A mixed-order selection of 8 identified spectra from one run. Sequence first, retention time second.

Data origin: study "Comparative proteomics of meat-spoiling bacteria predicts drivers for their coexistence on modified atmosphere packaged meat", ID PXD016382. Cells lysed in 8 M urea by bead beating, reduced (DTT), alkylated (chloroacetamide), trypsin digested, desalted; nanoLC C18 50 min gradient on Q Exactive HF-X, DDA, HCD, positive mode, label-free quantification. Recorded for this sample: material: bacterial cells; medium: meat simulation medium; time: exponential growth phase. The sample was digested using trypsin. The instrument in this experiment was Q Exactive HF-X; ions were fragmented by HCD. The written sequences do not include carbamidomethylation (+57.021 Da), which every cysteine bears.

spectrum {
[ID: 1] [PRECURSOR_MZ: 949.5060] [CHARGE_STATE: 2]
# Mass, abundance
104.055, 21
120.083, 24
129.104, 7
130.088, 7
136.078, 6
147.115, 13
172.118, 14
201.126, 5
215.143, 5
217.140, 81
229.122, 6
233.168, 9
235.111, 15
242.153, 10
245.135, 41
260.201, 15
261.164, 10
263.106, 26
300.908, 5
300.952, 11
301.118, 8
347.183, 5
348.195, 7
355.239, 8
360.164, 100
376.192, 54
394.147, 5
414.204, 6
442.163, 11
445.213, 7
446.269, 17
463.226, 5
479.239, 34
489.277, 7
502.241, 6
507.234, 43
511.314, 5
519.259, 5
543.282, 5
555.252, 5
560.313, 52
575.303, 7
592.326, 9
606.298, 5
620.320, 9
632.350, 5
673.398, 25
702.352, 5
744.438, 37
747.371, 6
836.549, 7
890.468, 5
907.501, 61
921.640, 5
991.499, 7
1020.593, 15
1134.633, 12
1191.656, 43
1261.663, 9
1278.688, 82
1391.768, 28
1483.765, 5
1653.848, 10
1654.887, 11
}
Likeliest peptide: MIDFLSGNIYAINGEIK [near certain]
Peak labels:
mz,ion
104.06,M immonium
120.08,F immonium
129.10,y1-H2O
130.09,y1-NH3
136.08,Y immonium
147.12,y1
201.13,internal-LS
217.14,a2
229.12,internal-ID
233.17,internal-FL-CO
235.11,internal-YA
245.14,b2
260.20,y2
261.16,internal-FL
263.11,internal-DF
301.12,internal-NGE
348.20,internal-FLS
360.16,b3
376.19,internal-IDF
414.20,internal-INGE
446.27,y4
463.23,internal-DFLS
479.24,a4
489.28,internal-IDFL
507.23,b4
543.28,y5-NH3
560.31,y5
592.33,a5
620.32,b5
673.40,y6
744.44,y7
890.47,y8-NH3
907.50,y8
991.50,b9
1020.59,y9
1134.63,y10
1191.66,y11
1261.66,y12-NH3
1278.69,y12
1391.77,y13
Retention time: 61.4 min

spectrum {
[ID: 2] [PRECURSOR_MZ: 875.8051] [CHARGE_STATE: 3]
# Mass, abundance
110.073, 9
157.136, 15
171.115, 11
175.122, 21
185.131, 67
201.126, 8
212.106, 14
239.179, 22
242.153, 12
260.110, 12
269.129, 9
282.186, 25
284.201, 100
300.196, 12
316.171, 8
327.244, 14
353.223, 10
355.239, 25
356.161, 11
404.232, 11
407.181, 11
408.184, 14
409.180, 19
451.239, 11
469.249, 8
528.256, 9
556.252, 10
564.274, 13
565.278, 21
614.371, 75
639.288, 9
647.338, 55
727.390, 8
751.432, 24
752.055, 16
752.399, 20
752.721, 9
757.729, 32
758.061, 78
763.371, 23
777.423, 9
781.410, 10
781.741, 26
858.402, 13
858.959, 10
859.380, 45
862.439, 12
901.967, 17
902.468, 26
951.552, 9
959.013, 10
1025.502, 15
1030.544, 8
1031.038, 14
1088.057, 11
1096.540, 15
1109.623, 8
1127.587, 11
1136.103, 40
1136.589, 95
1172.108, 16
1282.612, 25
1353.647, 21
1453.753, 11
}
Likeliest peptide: LAVAPNGSISYVNETSASLHPITQR [near certain]
Peak labels:
mz,ion
110.07,H immonium
157.14,a2
175.12,y1
185.13,b2
242.15,internal-AVA
269.13,internal-PNG
284.20,b3
327.24,a4
355.24,b4
356.16,internal-PNGS
404.23,y3
469.25,internal-PNGSI
614.37,y5
727.39,y13 2+
751.43,y6
781.41,y22 3+
781.74,y22 3+ isotope
901.97,y16 2+
902.47,y16 2+ isotope
951.55,y8
1030.54,y19 2+
1031.04,y19 2+ isotope
1109.62,y10
1453.75,y13
Likely co-fragmented peptide: VTVVAGEAYVGEDSSIR, 2+, precursor 876.45. Ions: b2 201.13, b3 300.20, y7 763.37, y8 862.44, y9 1025.50, y10 1096.54, y12 1282.61, y13 1353.65
Retention time: 49.3 min

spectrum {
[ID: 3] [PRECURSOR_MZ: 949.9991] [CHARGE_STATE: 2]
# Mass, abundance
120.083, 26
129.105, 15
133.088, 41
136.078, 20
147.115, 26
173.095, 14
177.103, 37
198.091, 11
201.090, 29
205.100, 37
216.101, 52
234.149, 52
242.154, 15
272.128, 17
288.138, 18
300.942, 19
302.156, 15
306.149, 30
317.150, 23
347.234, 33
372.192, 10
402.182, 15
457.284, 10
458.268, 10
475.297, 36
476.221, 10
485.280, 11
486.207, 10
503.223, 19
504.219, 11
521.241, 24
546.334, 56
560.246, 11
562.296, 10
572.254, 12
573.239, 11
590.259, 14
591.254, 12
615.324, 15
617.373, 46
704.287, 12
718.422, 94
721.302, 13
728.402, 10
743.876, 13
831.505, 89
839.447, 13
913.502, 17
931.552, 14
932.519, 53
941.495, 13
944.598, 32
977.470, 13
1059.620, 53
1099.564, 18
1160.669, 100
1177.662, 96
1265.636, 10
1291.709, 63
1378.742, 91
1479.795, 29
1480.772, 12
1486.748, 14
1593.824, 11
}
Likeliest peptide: GFTNTSMTDIITAAQISK [near certain]
Peak labels:
mz,ion
120.08,F immonium
129.11,y1-H2O
147.12,y1
173.10,internal-TA
177.10,a2
198.09,internal-TN-H2O
205.10,b2
216.10,internal-TN
234.15,y2
242.15,internal-QI
288.14,b3-H2O
306.15,b3
317.15,internal-TNT
347.23,y3
372.19,internal-TAAQ
402.18,b4-H2O
457.28,y4-H2O
458.27,y4-NH3
475.30,y4
504.22,b5-NH3
521.24,b5
546.33,y5
590.26,b6-H2O
591.25,b6-NH3
617.37,y6
718.42,y7
721.30,b7-H2O
831.51,y8
944.60,y9
1059.62,y10
1160.67,y11
1291.71,y12
1378.74,y13
1479.80,y14
1593.82,y15
Retention time: 56.4 min

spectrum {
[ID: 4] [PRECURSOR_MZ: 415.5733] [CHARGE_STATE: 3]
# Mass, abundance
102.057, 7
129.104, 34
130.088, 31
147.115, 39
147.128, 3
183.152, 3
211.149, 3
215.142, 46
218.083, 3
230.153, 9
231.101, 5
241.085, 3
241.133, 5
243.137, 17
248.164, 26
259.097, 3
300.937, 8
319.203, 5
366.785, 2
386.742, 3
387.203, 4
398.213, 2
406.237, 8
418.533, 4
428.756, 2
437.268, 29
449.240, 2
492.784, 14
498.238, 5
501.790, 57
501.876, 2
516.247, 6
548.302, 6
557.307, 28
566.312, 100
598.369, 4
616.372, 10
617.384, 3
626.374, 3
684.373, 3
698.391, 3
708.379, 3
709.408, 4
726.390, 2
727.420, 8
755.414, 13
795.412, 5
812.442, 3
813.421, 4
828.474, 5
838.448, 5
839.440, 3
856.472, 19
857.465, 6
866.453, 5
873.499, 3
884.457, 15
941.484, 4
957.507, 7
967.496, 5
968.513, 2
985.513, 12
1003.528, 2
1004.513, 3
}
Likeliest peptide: IEETRPLSATK [near certain]
Peak labels:
mz,ion
102.06,E immonium
129.10,y1-H2O
130.09,y1-NH3
147.12,y1
215.14,a2
230.15,y2-H2O
231.10,internal-ET
241.09,internal-EE-H2O
243.14,b2
248.16,y2
259.10,internal-EE
319.20,y3
386.74,y7 2+
387.20,internal-ETR
406.24,y4
428.76,y8-NH3 2+
437.27,y8 2+
492.78,y9-H2O 2+
501.79,y9 2+
516.25,internal-EETR
557.31,y10-H2O 2+
566.31,y10 2+
598.37,y6-H2O
616.37,y6
698.39,a6
708.38,b6-H2O
726.39,b6
Retention time: 28.1 min

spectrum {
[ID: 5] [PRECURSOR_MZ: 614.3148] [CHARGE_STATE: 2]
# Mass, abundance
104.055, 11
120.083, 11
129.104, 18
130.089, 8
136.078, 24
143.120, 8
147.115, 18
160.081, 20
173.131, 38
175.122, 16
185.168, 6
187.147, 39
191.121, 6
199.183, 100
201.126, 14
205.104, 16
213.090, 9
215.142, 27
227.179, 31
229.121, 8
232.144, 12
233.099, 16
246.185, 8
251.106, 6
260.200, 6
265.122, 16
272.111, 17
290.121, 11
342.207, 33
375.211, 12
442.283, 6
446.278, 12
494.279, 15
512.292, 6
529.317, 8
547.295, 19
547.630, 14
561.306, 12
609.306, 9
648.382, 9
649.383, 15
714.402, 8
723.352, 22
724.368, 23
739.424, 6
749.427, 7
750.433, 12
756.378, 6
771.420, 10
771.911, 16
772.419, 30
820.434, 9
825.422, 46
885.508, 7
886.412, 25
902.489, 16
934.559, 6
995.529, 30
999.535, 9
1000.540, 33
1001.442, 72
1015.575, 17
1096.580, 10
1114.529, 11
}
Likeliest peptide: MTGITYDLSAR [near certain]
Peak labels:
mz,ion
104.06,M immonium
136.08,Y immonium
175.12,y1
205.10,a2
233.10,b2
272.11,b3-H2O
290.12,b3
446.28,y4
561.31,y5
724.37,y6
825.42,y7
995.53,y9
1096.58,y10
Likely co-fragmented peptide: IIDINQSPIGR, 2+, precursor 613.36. Ions: b2 227.18, y2 232.14, b3 342.21, y4 442.28, y5 529.32, y7 771.42, y9 999.54
Retention time: 45.0 min

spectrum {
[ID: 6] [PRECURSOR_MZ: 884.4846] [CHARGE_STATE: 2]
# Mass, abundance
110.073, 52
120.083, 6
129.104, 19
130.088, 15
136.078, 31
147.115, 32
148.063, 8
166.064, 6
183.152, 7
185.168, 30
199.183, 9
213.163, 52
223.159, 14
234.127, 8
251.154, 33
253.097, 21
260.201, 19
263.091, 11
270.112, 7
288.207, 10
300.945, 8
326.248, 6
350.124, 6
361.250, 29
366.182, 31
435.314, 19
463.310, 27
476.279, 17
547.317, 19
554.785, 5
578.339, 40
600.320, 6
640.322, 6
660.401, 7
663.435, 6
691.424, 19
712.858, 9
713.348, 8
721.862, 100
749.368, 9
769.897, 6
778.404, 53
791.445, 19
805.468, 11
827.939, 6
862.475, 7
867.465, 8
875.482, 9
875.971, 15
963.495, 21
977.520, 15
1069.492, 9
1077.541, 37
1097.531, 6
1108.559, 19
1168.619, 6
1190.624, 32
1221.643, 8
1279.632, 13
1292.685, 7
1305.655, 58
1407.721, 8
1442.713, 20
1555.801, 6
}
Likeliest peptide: LVLHDINGDMLADTLK [near certain]
Peak labels:
mz,ion
110.07,H immonium
129.10,y1-H2O
130.09,y1-NH3
147.12,y1
185.17,a2
213.16,b2
223.16,internal-LH-CO
251.15,internal-LH
253.10,internal-HD
260.20,y2
326.25,b3
361.25,y3
366.18,internal-LHD
435.31,a4
463.31,b4
476.28,y4
547.32,y5
554.79,b10 2+
578.34,b5
660.40,y6
691.42,b6
712.86,y13-H2O 2+
713.35,y13-NH3 2+
721.86,y13 2+
769.90,y14-NH3 2+
778.40,y14 2+
791.45,y7
805.47,b7
827.94,y15 2+
875.48,p-H2O 2+
875.97,p-NH3 2+
963.50,y9
977.52,b9
1077.54,y10
1108.56,b10
1190.62,y11
1221.64,b11
1292.69,b12
1305.66,y12
1407.72,b13
1442.71,y13
1555.80,y14
Retention time: 53.8 min

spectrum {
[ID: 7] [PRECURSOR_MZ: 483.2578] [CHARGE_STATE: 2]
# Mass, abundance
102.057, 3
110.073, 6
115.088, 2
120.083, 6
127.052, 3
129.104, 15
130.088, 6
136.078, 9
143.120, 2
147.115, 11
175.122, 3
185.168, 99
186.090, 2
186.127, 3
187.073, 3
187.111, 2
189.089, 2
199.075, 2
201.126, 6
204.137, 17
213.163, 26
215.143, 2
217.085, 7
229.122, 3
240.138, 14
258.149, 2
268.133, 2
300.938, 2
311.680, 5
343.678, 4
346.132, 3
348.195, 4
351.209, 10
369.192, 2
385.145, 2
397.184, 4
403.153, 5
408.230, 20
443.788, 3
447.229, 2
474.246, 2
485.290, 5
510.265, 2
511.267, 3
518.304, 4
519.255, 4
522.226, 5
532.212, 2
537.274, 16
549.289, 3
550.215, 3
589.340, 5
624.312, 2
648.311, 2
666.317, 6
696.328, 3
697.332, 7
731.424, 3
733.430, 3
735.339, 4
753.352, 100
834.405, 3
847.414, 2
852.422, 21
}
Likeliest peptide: IVSEEGFGK [near certain]
Peak labels:
mz,ion
102.06,E immonium
120.08,F immonium
129.10,y1-H2O
130.09,y1-NH3
147.12,y1
185.17,a2
186.13,y2-H2O
187.07,internal-EG
187.11,y2-NH3
189.09,internal-SE-CO
199.08,internal-SE-H2O
204.14,y2
213.16,b2
217.09,internal-SE
346.13,internal-SEE
351.21,y3
403.15,internal-SEEG
408.23,y4
537.27,y5
648.31,y6-H2O
666.32,y6
735.34,y7-H2O
753.35,y7
834.41,y8-H2O
852.42,y8
Retention time: 33.2 min

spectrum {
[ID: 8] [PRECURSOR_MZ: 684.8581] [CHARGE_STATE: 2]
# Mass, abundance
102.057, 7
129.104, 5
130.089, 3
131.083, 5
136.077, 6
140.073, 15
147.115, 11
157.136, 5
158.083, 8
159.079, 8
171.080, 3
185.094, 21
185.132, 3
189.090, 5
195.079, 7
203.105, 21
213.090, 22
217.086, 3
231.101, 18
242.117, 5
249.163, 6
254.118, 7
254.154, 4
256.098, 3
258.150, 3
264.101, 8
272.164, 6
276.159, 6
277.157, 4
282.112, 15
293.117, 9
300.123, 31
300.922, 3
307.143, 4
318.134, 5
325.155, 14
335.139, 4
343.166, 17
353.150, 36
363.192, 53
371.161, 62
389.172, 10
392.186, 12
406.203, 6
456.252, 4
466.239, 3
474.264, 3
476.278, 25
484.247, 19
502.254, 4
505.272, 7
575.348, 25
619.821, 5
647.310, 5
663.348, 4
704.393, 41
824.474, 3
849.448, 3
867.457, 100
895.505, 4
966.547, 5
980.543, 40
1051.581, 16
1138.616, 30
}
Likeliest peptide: ETSALYEVISEK [near certain]
Peak labels:
mz,ion
102.06,a1
129.10,y1-H2O
130.09,y1-NH3
131.08,internal-SA-CO
136.08,Y immonium
147.12,y1
157.14,internal-AL-CO
159.08,internal-SA
171.08,internal-TS-H2O
185.13,internal-AL
189.09,internal-TS
203.11,a2
213.09,b2-H2O
217.09,internal-SE
231.10,b2
249.16,internal-LY-CO
254.15,internal-SAL-H2O
258.15,y2-H2O
272.16,internal-SAL
276.16,y2
277.16,internal-LY
293.12,internal-YE
300.12,b3-H2O
318.13,b3
363.19,y3
371.16,b4-H2O
389.17,b4
392.19,internal-YEV
406.20,internal-LYE
474.26,a5
476.28,y4
484.25,b5-H2O
502.25,b5
505.27,internal-LYEV
575.35,y5
647.31,b6-H2O
704.39,y6
849.45,y7-H2O
867.46,y7
980.54,y8
1051.58,y9
1138.62,y10
Retention time: 50.4 min